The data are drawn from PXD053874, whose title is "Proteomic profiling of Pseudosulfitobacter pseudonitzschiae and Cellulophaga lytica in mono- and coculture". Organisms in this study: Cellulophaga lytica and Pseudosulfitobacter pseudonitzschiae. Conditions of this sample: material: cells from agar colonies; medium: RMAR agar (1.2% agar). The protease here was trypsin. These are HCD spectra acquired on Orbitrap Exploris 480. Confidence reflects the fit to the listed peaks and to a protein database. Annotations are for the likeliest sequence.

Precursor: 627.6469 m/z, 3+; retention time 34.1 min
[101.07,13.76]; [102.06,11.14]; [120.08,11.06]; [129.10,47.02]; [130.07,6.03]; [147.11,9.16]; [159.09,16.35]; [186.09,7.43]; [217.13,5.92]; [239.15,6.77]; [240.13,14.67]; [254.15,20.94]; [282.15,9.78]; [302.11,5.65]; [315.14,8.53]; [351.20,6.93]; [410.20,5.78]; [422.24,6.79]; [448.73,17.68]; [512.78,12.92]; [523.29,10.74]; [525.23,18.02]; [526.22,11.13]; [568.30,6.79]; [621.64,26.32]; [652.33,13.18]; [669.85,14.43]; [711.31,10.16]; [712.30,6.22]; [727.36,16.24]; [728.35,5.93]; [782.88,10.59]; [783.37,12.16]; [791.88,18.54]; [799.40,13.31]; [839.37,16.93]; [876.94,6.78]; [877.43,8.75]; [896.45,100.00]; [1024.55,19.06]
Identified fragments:
y1 +K	147.11
y3 +GF	351.20
y4 +A	422.24
y5 +T	523.29
y6 +E	652.33
y7 +F	799.40
y8 +P	896.45
y8++	448.73
y9 +K	1024.55
y9++	512.78
y11++ +WQ	669.85
y12++ +D	727.36
y13++ +E	791.88
y15++ +GI	876.94
b2 +QG	186.09
y1-H2O	129.10
y10-NH3++	568.30
y13-H2O++	782.88
y13-NH3++	783.37
b3-NH3	282.15
b4-H2O	410.20
b5-H2O	525.23
b5-NH3	526.22
b6-H2O	711.31
b7-H2O	839.37
a1	101.07
p-H2O+++	621.64
DW internal	302.11
WQ internal	315.14
Imm-E	102.06
Imm-F	120.08
Imm-W	159.09
y15++ isotope	877.43
Likeliest peptide: QGIEDWQKPFETAGFK (0.99)
Molecular formula: C87H125N21O26
Calculated mass: 1879.9105 Da
Explained intensity: 89%
Backbone bonds with an ion: 13 of 15
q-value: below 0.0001
Residues whose order the peaks leave open: W6-Q7, G14-F15